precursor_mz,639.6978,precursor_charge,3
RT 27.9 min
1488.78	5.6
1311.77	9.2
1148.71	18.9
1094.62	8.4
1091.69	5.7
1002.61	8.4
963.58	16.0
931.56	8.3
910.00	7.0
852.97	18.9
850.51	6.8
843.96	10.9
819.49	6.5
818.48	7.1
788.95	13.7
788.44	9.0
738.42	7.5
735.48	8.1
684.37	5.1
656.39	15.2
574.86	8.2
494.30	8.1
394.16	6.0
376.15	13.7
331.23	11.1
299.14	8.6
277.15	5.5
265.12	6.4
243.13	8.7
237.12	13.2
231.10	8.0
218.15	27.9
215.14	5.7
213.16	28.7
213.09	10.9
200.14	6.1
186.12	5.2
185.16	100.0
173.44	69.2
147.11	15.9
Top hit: VIETYYGKLDKLYIAK
How sure: very high
PTMs: none | Theoretical neutral mass: 1916.0659 Da | Mass error: +3.0 ppm | Intensity explained: 71% | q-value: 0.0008 | From protein: Cell wall binding protein cwp2 (cwp2, Q183M5) | Location: 537-552 | Neutral mass: 1916.072 Da | Order taken from the database: V1-I2, T4-Y5, K11-L12
Peaks accounted for: 147.11 y1, 185.16 a2, 186.12 internal-GK, 200.14 y2-H2O, 213.09 internal-ET-H2O, 213.16 b2, 215.14 internal-IE-CO, 218.15 y2, 231.10 internal-ET, 237.12 internal-TY-CO, 243.13 internal-IE, 265.12 internal-TY, 277.15 internal-LY, 331.23 y3, 494.30 y4, 574.86 y10^2+, 656.39 y11^2+, 735.48 y6, 788.44 y13^2+, 788.95 y13^2+ M+1, 843.96 y14-H2O^2+, 850.51 y7, 852.97 y14^2+, 963.58 y8, 1091.69 y9, 1148.71 y10, 1311.77 y11

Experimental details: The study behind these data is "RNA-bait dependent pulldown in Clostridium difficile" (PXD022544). Species: Clostridioides difficile 630. Sample details: strain: 630; material: cell lysate; extract: RNA-bait pull-down eluate (streptavidin beads). The sample was digested using trypsin. Instrument: Orbitrap Fusion; fragmentation: HCD.